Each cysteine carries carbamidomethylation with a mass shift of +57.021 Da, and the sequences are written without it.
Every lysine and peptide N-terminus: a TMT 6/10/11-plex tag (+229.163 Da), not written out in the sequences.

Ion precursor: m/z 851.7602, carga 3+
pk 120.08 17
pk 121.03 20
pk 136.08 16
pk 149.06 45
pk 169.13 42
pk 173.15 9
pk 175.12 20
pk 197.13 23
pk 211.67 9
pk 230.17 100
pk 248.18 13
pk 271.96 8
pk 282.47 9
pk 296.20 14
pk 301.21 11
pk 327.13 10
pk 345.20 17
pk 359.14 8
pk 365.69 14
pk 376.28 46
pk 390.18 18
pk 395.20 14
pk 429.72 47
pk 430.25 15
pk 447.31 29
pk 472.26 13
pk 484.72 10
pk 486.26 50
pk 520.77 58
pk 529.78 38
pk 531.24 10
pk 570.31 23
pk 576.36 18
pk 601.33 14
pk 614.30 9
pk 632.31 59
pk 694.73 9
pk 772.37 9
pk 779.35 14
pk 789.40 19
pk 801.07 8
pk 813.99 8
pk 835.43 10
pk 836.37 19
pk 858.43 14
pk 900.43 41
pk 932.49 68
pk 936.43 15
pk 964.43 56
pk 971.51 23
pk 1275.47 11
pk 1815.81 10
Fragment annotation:
  120.08 F immonium
  230.17 tag ion
  296.20 int PVV
  376.28 y1
  430.25 b2
  447.31 y2
  576.36 y3
  614.30 b4-H2O
  632.31 b4
  772.37 b6-CH4SO
  779.35 b5
  835.43 y6
  836.37 b6
  900.43 b7-CH4SO
  932.49 y7
  936.43 a7
  964.43 b7
Suggested sequence: EASDM[Oxidation]GQPVVFSQPGSDEAK
Match confidence: 0.99
Modifications: oxidation on M5
Calculated mass: 2552.2470 Da
Error: +4.6 ppm
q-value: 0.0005
From protein: Iron-sulfur cluster transfer protein NUBPL (Nubpl, Q9CWD8)
Position in protein: 282-301
Species: Mus musculus
Order not fixed by the main ion series: E1-A2, S3-D4, P8-Q13, G15-D17

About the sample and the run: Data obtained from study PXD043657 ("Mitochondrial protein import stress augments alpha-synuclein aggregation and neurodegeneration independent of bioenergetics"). organism=Mus musculus. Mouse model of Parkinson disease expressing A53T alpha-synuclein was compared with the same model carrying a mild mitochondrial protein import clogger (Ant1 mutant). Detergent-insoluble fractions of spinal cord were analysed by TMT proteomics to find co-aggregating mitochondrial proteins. Experimental condition: material: spinal cord, Triton X-100 insoluble fraction; extract: 0.5% Triton X-100 insoluble fraction. The digesting enzyme was trypsin. Measurements were performed with Orbitrap Fusion Lumos as the instrument.